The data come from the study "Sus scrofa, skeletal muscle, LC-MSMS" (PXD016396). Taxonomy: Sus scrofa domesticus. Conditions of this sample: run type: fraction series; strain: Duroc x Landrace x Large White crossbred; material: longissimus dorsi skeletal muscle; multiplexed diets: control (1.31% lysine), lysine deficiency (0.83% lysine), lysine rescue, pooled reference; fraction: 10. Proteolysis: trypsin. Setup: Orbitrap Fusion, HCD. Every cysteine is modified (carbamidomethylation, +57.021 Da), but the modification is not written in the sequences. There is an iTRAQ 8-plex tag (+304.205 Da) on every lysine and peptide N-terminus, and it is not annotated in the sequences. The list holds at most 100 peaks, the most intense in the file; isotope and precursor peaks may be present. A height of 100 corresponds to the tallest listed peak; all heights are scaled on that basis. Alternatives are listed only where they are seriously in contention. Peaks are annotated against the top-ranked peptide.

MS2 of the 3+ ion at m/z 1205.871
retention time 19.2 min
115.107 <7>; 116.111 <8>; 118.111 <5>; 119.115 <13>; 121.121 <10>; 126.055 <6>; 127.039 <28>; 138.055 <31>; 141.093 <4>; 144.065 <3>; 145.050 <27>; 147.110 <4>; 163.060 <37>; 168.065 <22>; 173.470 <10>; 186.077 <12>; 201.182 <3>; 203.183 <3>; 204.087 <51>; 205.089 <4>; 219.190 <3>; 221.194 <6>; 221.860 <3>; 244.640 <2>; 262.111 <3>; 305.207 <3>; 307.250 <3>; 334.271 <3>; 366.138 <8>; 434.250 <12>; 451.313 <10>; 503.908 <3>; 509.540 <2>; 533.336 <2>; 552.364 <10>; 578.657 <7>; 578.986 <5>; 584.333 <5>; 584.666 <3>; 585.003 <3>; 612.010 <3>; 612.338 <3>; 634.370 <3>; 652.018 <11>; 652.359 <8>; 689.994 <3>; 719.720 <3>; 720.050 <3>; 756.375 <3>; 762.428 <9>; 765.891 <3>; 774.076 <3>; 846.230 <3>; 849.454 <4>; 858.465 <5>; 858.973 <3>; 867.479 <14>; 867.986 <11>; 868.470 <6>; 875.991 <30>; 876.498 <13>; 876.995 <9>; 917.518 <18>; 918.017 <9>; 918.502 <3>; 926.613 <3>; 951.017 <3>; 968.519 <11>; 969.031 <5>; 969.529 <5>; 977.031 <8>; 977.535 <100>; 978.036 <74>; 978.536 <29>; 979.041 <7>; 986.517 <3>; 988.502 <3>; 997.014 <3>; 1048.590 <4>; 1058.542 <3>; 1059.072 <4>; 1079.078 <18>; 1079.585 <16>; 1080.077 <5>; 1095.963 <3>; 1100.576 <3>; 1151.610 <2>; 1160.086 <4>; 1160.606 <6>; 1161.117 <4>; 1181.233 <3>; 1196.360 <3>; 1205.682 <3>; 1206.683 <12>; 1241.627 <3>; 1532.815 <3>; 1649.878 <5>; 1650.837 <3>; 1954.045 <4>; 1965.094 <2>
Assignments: [(115.11, "reporter"), (116.11, "reporter"), (118.11, "reporter"), (119.12, "reporter"), (121.12, "reporter"), (138.06, "ox HexNAc fragment"), (144.07, "ox HexNAc fragment"), (168.07, "ox HexNAc-2H2O"), (186.08, "ox HexNAc-H2O"), (204.09, "ox HexNAc"), (205.09, "ox HexNAc isotope"), (366.14, "ox HexHexNAc"), (434.25, "b1"), (451.31, "y1"), (552.36, "y2"), (584.33, "Y0+++"), (584.67, "Y0+++ isotope"), (585.00, "Y0+++ 2nd isotope"), (634.37, "b3"), (652.02, "Y1+++"), (719.72, "Y2+++"), (720.05, "Y2+++ isotope"), (762.43, "b4"), (849.45, "b5"), (875.99, "Y0++"), (876.50, "Y0++ isotope"), (877.00, "Y0++ 2nd isotope"), (968.52, "b6-H2O"), (969.53, "b6-H2O isotope"), (977.54, "Y1++"), (978.04, "Y1++ isotope"), (978.54, "Y1++ 2nd isotope"), (979.04, "Y1++ 3rd isotope"), (986.52, "b6"), (1079.08, "Y2++"), (1079.59, "Y2++ isotope"), (1100.58, "b7"), (1160.09, "Y3++"), (1954.05, "Y1")]
Peptide call: ESLQSHNVTK, glycosylated (about 1865 Da of glycan, composition uncertain) 0.90
Measured neutral mass: 3614.591 Da